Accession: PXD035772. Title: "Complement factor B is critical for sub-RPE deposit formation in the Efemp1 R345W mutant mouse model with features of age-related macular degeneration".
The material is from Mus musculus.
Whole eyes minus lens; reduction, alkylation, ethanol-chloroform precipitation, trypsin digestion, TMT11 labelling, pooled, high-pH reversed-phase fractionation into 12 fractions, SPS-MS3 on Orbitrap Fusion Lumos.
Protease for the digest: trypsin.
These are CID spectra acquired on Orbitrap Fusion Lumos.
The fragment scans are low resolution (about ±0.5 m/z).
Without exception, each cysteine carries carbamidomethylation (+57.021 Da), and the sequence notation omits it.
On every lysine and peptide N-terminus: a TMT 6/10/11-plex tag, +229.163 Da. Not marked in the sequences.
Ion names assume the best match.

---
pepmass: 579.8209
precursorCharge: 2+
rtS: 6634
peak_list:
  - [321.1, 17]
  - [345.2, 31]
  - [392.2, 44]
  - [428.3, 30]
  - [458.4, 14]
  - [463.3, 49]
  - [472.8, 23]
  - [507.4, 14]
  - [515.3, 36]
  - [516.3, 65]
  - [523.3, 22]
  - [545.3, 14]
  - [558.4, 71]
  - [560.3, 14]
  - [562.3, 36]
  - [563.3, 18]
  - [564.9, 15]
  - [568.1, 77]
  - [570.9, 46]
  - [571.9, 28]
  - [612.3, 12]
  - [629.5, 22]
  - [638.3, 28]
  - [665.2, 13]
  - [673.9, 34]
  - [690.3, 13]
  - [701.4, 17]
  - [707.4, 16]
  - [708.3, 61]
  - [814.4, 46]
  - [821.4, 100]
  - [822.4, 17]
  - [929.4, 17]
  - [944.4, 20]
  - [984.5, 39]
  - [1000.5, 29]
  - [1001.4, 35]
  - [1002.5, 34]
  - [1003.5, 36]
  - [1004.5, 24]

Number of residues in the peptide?
7 residues long.

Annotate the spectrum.
701.4 → y5
814.4 → y6 +I
345.2 → b1 +D
458.4 → b2 +I
545.3 → b3 +S
708.3 → b4 +Y
821.4 → b5 +L
984.5 → b6 +Y
321.1 → y2-NH3
690.3 → b4-H2O
570.9 → p-H2O 2+
822.4 → b5 13C

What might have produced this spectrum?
{"DISYLYR": 0.98}

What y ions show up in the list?
y5 and y6.

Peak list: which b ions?
b1, b2, b3, b4, b5 and b6.